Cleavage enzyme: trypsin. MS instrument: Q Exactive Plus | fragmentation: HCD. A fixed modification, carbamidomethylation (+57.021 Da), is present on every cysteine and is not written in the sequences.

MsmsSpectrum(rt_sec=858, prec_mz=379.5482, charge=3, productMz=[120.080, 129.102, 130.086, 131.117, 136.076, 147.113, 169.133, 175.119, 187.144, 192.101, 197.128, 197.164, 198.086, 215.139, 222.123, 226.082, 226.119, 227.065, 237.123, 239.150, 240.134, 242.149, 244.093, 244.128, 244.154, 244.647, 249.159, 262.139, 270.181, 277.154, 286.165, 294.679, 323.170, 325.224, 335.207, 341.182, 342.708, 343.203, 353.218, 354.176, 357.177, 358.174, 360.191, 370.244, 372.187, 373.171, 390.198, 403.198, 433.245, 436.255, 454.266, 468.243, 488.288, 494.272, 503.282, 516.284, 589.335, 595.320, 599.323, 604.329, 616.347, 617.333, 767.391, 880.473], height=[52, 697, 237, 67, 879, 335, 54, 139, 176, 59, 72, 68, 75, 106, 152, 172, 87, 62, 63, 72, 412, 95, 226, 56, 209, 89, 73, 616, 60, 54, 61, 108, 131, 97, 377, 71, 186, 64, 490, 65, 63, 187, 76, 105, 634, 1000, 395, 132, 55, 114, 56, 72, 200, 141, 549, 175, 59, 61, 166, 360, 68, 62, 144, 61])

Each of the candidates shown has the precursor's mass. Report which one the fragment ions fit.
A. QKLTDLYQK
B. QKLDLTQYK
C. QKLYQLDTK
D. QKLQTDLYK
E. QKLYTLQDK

QKLYTLQDK, listed as E. b and y ions matched to peaks: 4 for A, 4 for B, 5 for C, 4 for D and 8 for E.

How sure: 0.99
Peak labels: {"y1": 147.113, "y2": 262.139, "y3": 390.198, "y4": 503.282, "y5": 604.329, "y6": 767.391, "y7": 880.473, "b3": 370.244, "y1-H2O": 129.102, "y1-NH3": 130.086, "y2-H2O": 244.128, "y3-H2O": 372.187, "y3-NH3": 373.171, "b2-H2O": 239.150, "b2-NH3": 240.134, "b2-H2O++": 120.080, "b3-NH3": 353.218, "b4-NH3": 516.284, "b5-H2O": 616.347, "b5-NH3": 617.333, "int(TL-CO)": 187.144, "int(TL-H2O)": 197.128, "int(TL)": 215.139, "int(LQ)": 242.149, "int(QD)": 244.093, "int(LY-CO)": 249.159, "int(LY)": 277.154, "int(LQD)": 357.177, "imm Y": 136.076}